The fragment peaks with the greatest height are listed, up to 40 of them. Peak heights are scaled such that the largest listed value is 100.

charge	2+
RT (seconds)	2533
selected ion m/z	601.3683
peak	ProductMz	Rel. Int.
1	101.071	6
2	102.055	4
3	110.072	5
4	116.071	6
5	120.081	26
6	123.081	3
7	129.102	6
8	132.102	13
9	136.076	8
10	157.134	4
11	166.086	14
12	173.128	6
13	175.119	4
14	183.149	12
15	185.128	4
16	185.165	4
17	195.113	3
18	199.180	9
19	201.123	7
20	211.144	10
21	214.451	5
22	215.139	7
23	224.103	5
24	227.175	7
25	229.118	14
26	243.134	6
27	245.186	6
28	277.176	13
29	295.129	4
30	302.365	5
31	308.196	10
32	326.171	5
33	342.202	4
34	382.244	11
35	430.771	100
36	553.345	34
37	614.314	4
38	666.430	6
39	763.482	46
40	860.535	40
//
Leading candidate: IDIPPLPPALR (high)
Monoisotopic mass: 1200.7230 Da; Bond coverage: 6 of 10; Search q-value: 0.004; Precursor neutral mass: 1200.722 Da
Peak assignments: {"175.119": "y1+", "553.345": "y5+", "277.176": "y5++", "666.430": "y6+", "763.482": "y7+", "382.244": "y7++", "860.535": "y8+", "430.771": "y8++", "229.118": "b2+", "342.202": "b3+", "201.123": "a2+", "157.134": "int. AL-CO", "183.149": "int. IP-CO", "185.128": "int. AL", "195.113": "int. PP", "211.144": "int. IP", "308.196": "int. IPP", "326.171": "int. DIP"}

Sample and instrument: The sample originates from Legionella pneumophila. Enzymatic digestion was performed using trypsin. Instrument: Q Exactive; fragmentation: HCD.